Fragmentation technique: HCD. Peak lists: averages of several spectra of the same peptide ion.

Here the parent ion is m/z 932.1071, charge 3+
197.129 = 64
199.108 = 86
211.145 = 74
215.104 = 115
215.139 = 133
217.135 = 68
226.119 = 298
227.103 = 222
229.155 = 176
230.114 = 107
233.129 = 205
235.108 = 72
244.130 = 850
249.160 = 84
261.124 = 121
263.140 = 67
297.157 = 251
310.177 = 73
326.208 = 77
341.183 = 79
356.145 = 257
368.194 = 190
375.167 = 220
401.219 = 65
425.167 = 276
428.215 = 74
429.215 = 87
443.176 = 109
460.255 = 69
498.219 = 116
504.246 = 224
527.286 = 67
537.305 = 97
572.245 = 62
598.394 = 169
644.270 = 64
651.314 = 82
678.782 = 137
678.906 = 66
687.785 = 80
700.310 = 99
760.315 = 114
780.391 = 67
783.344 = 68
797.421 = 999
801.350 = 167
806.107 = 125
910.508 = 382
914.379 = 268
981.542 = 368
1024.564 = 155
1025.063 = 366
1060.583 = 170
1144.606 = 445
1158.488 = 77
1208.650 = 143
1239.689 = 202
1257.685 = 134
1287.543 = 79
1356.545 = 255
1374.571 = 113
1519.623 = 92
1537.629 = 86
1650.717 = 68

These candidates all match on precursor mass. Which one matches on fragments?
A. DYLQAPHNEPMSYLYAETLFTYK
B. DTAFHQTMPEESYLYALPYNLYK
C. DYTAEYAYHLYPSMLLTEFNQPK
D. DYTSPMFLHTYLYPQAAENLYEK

B, that is, DTAFHQTMPEESYLYALPYNLYK. Matched b and y ion counts: 1 for A, 17 for B, 0 for C and 2 for D.

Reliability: 99%
Interpreted peaks:
m/z 199.108: int PE-28
m/z 211.145: int LP
m/z 227.103: int PE
m/z 230.114: int QT
m/z 233.129: int PY-28
m/z 235.108: int YA
m/z 261.124: int PY
m/z 310.177: y2
m/z 356.145: int PEE
m/z 375.167: int PYN
m/z 443.176: int PEES
m/z 498.219: int HQTM
m/z 537.305: y4
m/z 572.245: b5
m/z 644.270: b11^2+
m/z 651.314: int PYNLY
m/z 678.782: b12-18^2+
m/z 687.785: b12^2+
m/z 700.310: b6
m/z 760.315: b13-18^2+
m/z 780.391: y6-17
m/z 783.344: b7-18
m/z 797.421: y6
m/z 801.350: b7
m/z 910.508: y7
m/z 914.379: b8-18
m/z 981.542: y8
m/z 1144.606: y9
m/z 1158.488: b10
m/z 1257.685: y10
m/z 1287.543: b11
m/z 1356.545: b12-18
m/z 1374.571: b12
m/z 1519.623: b13-18
m/z 1537.629: b13
m/z 1650.717: b14